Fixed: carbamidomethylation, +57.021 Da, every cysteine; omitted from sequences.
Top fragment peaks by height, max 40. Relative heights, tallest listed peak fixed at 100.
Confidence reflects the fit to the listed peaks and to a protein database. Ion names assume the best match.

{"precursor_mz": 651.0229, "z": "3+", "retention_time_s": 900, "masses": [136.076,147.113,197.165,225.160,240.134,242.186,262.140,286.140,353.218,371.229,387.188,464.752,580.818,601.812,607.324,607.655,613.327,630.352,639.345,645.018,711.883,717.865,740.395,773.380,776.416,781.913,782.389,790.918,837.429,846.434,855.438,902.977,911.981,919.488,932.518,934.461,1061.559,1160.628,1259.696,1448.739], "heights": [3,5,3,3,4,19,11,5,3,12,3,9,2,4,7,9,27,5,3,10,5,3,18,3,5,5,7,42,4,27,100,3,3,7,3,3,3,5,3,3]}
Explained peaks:
y1	147.113
y2	262.140
y7	776.416
y8	932.518
y9	1061.559
y10	1160.628
y10++	580.818
y11	1259.696
y11++	630.352
y12++	711.883
y13++	740.395
y14++	790.918
y15++	855.438
y16++	919.488
y16+++	613.327
b2	242.186
b3	371.229
b16++	902.977
y14-H2O++	781.913
y15-H2O++	846.434
b2-NH3	225.160
b3-H2O	353.218
prec-H2O+++	645.018
int. PST	286.140
int. PSTT	387.188
Y immonium	136.076
Proposed sequence: LKETGYVVERPSTTKDK (confidence 99%)
PTMs: none
Molecular formula: C85H143N23O29
Calculated mass: 1950.0422 Da
Mass error: +2.4 ppm
Share of listed intensity explained: 84%
From protein: Bcl-2-associated transcription factor 1 (BCLAF1, Q9NYF8)
Position in protein: 461-477
Stretches of unproven order: P11-K15

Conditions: The sample was sourced from Homo sapiens. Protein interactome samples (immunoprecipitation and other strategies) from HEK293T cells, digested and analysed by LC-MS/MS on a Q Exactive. Recorded for this sample: strain: HEK293T; material: cells; treatment: MAGED2 R446C bait; genotype: MAGED2 R446C. The digestion used trypsin. For these spectra the fragmentation method was HCD.